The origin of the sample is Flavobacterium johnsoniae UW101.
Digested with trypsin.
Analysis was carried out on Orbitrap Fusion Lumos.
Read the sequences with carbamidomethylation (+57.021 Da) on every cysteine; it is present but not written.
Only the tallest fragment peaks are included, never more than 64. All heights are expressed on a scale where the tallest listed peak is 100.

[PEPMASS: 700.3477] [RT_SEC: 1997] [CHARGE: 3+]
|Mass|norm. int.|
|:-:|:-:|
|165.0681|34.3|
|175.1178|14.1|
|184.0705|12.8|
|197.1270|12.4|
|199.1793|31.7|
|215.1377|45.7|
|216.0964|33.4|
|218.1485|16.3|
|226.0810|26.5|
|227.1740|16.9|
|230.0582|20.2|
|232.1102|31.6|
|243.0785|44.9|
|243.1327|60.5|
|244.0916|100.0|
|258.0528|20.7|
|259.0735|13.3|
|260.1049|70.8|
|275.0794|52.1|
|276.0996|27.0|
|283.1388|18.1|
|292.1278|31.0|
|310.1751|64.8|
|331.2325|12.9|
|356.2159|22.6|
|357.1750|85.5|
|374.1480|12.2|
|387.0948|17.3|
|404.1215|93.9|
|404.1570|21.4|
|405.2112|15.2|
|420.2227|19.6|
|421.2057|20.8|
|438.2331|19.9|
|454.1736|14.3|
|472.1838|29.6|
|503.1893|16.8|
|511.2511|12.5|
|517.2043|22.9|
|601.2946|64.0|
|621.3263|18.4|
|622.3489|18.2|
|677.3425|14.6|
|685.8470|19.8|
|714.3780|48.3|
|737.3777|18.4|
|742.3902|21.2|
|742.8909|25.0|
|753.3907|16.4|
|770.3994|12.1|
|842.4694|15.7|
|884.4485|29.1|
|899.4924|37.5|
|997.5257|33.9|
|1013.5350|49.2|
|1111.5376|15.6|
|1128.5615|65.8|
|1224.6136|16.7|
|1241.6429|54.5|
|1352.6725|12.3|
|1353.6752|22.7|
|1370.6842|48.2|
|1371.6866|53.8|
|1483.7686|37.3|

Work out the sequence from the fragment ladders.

Precursor: m/z 700.3477; charge: 3+; neutral mass: 2098.021 Da.

With water plus a proton (19.018) as the starting point, the y ladder from the C-terminus reads:
y2 310.1751: +291.1573 = perhaps K + Y (order unknown)
y3 438.2331: +128.0580 = Q
y4 601.2946: +163.0615 = Y
y5 714.3780: +113.0834 = L/I
y6 842.4694: +128.0914 = K
y7 899.4924: +57.0230 = G
y8 1013.5350: +114.0426 = N
y9 1128.5615: +115.0265 = D
y10 1241.6429: +113.0814 = L/I
y11 1370.6842: +129.0413 = E
y12 1483.7686: +113.0844 = L/I
From the end of the y ladder to the whole peptide (MH+): 615.26 = unidentified residues

In the b series, reading runs from the N-terminus and begins at a proton (1.007):
b2 260.1049: +259.0976 = perhaps C(+57.02) + V, or M + Q (order unknown)
b3 374.1480: +114.0431 = N
b4 503.1893: +129.0413 = E

The complement of y 1483.7686 lies 113.08 from b 503.1893: L/I

So far the sequence reads <gap 259.0976>NELLELDNGKLYQ<gap 291.1573>, with masses in place of the unread parts. L = Leu or Ile.

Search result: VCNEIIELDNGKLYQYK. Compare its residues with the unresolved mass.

259.0976: VC(+57.02), 259.099 by calculation
291.1573: YK, 291.158 by calculation
The peptide's calculated mass is 2098.040 Da.

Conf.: 0.99
Assigned peaks: {"310.1751": "y2 +YK", "438.2331": "y3 +Q", "601.2946": "y4 +Y", "714.3780": "y5 +L", "842.4694": "y6 +K", "899.4924": "y7 +G", "1013.5350": "y8 +N", "1128.5615": "y9 +D", "1241.6429": "y10 +L", "621.3263": "y10^2", "1370.6842": "y11 +E", "685.8470": "y11^2", "1483.7686": "y12 +I", "742.3902": "y12^2", "260.1049": "b2 +VC", "374.1480": "b3 +N", "503.1893": "b4 +E", "420.2227": "y3-H2O", "421.2057": "y3-NH3", "1111.5376": "y9-NH3", "1224.6136": "y10-NH3", "1352.6725": "y11-H2O", "232.1102": "a2", "356.2159": "int. EII", "357.1750": "int. NEI", "404.1215": "int. CNE", "405.2112": "int. LYQ", "517.2043": "int. CNEI", "742.8909": "y12^2 M+1", "1371.6866": "y11 M+1"}